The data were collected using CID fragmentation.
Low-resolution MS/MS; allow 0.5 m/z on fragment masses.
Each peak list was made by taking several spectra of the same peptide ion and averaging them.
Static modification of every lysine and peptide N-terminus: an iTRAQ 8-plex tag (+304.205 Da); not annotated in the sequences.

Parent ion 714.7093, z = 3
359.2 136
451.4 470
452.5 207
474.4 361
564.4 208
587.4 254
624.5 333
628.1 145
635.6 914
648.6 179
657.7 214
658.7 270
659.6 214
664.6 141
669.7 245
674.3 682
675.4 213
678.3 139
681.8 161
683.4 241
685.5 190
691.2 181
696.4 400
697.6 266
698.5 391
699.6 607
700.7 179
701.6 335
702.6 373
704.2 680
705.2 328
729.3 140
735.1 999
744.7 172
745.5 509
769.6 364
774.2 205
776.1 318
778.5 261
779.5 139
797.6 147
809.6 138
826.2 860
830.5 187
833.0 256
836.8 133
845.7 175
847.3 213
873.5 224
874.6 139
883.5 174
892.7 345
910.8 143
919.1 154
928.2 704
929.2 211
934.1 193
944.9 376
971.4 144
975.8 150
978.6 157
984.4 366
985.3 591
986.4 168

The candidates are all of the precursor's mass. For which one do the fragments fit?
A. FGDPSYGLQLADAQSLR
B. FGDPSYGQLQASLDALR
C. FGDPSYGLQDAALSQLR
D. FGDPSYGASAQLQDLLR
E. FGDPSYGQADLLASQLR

B
Ion matches (b and y): 5 for A, 11 for B, 5 for C, 4 for D and 5 for E.

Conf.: 99%
Peaks accounted for: 735.1 (b11(2+)); 635.6 (b9(2+)); 826.2 (b13-H2O(2+)); 928.2 (b15(2+)); 674.3 (y6); 699.6 (b10(2+)); 745.5 (y7); 984.4 (b16(2+)); 769.6 (b12-H2O(2+)); 474.4 (y4); 892.7 (b14(2+)); 624.5 (b3); 778.5 (b12(2+)); 587.4 (y5); 873.5 (y8); 675.4 (y6 isotope); 971.4 (b6); 874.6 (y8 isotope); 359.2 (y3)